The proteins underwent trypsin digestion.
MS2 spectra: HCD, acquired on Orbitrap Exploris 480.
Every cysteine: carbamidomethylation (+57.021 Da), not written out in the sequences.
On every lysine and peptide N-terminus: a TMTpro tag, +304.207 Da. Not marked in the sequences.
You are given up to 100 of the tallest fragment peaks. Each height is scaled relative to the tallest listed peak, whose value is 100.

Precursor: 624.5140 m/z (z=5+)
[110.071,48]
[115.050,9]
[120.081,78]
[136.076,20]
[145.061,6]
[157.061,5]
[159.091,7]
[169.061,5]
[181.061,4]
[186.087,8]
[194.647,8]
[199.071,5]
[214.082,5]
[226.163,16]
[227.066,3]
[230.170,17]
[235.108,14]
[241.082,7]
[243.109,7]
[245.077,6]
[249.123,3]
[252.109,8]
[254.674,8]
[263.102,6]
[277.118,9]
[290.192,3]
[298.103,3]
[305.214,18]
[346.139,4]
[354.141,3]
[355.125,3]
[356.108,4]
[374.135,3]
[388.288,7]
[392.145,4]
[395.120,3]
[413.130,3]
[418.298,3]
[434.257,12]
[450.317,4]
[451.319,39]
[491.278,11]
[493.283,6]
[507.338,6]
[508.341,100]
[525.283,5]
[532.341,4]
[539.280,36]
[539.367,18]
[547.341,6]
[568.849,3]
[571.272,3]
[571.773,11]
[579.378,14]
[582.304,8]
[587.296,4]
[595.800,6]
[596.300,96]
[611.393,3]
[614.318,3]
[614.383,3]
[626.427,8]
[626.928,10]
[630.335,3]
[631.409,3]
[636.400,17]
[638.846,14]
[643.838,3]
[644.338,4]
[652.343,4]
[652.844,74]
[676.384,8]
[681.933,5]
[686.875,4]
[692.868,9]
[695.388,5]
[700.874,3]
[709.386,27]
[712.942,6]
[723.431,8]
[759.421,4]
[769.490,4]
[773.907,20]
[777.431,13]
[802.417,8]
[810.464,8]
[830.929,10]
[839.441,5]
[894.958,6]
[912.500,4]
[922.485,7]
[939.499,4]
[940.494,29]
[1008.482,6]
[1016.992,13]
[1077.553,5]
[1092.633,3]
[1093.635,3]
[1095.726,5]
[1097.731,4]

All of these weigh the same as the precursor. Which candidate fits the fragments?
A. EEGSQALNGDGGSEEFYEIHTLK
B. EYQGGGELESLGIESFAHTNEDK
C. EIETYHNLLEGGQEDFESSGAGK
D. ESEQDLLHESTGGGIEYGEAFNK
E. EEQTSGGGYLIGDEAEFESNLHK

C

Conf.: firm, 99%
Ions assigned: imm H (110.07), internal-GG (115.05), imm F (120.08), imm Y (136.08), internal-SG (145.06), internal-GQ (186.09), y1 2+ (226.16), internal-ED-H2O (227.07), internal-DF-CO (235.11), internal-GGQ (243.11), internal-ED (245.08), internal-FE-CO (249.12), internal-HN (252.11), y2 2+ (254.67), internal-DF (263.10), internal-FE (277.12), y3 2+ (290.19), intact tag (305.21), internal-EDF-H2O (374.14), internal-EDF (392.15), b1 (434.26), y1 (451.32), y2 (508.34), b6 2+ (539.28), b2 (547.34), y3 (579.38), b7-H2O 2+ (587.30), b7 2+ (596.30), y4 (636.40), b8-H2O 2+ (643.84), b8-H2O 2+ iso1 (644.34), b8 2+ (652.84), b3 (676.38), b9-NH3 2+ (700.87), b9 2+ (709.39), y5 (723.43), b4-H2O (759.42), b10 2+ (773.91), b4 (777.43), b11 2+ (802.42), y6 (810.46), b12 2+ (830.93), b13 2+ (894.96), a5 (912.50), b5-H2O (922.49), y7 (939.50), b5 (940.49), b15-NH3 2+ (1008.48), b15 2+ (1016.99), b6 (1077.55)